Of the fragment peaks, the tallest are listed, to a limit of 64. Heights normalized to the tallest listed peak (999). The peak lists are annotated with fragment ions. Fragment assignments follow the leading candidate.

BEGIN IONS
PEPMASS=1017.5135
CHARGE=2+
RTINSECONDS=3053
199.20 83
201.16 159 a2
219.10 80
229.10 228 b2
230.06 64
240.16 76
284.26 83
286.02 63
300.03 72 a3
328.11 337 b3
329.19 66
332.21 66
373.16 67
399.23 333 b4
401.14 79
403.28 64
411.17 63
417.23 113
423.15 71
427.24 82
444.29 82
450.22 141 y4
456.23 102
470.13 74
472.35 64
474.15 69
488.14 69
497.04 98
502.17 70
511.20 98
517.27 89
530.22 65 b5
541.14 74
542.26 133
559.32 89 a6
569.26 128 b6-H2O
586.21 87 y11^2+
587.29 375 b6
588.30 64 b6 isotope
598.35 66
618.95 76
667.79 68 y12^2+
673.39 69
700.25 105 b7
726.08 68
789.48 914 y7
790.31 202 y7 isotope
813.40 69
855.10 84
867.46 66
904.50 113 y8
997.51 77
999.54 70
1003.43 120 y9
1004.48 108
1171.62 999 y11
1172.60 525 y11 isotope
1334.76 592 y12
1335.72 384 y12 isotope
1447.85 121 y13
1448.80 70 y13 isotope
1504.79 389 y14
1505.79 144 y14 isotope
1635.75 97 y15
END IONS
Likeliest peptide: DIVAMGIYPAVDPLESTSR
Estimated confidence: 0.99
Runners-up: n/a
Chemical formula: C89H144N22O30S; Share of listed intensity explained: 71%; Backbone bonds with an ion: 11 of 18; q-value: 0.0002; From protein: ATP synthase subunit beta (atpD, B8I579); Location: 328-346; Taxon: Ruminiclostridium cellulolyticum; Order not shown by the fragments: D1-I2, P9-A10, P13-E15, S16-R19

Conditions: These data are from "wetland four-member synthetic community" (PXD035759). Experimental condition: organism: Ruminiclostridium cellulolyticum + Desulfovibrio vulgaris + Methanospirillum hungatei + Methanosaeta concilii; strain: H10 + Hildenborough + JF-1 + GP6; material: cells (quad-culture cell pellet); medium: modified VM medium with 10 g/L cellulose. Proteins were proteolysed with trypsin. Instrument and fragmentation method: LTQ Orbitrap Elite, HCD. Fragment masses are of low resolution, good to about 0.5 m/z.